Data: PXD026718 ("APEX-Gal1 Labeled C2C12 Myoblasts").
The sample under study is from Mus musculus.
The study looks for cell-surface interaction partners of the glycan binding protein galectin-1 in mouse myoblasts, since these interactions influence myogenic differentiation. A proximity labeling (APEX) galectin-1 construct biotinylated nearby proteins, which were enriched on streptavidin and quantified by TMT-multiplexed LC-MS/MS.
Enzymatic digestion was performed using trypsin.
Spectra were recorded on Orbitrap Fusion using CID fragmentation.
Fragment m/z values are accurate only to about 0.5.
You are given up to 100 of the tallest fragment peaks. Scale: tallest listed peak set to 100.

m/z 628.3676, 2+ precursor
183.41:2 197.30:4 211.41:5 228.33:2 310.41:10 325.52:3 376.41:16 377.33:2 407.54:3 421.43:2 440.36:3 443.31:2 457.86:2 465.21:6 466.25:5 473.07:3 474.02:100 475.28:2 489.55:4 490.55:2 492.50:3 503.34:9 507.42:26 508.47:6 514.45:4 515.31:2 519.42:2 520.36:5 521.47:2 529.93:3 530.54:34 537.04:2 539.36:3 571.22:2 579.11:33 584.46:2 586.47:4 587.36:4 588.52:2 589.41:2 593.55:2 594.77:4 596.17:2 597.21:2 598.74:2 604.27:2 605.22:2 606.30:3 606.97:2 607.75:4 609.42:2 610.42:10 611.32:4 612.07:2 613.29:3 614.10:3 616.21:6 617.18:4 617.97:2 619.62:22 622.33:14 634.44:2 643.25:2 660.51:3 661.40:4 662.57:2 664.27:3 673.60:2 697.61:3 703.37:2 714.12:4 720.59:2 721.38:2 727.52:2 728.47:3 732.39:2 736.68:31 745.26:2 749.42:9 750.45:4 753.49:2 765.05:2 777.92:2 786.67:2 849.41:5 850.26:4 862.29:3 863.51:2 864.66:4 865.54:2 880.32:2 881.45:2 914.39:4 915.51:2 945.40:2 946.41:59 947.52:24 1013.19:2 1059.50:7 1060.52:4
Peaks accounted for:
- 310.41: b3
- 376.41: y1
- 377.33: y1 iso1
- 474.02: y6^2+
- 503.34: b5-17
- 507.42: y2
- 508.47: y2 iso1
- 520.36: b5
- 521.47: b5 iso1
- 530.54: y7^2+
- 579.11: y8^2+
- 619.62: prec-18^2+
- 622.33: y3
- 732.39: b7-17
- 736.68: y4
- 749.42: b7
- 750.45: b7 iso1
- 849.41: y5
- 946.41: y6
- 947.52: y6 iso1
Peptide call: VPLPINDMK[+229.1629] [almost certain]
Modified residues: a TMT 6/10/11-plex tag on K9 | Calculated mass: 1254.7209 Da | Precursor mass error: -0.2 ppm | Share of listed intensity explained: 64%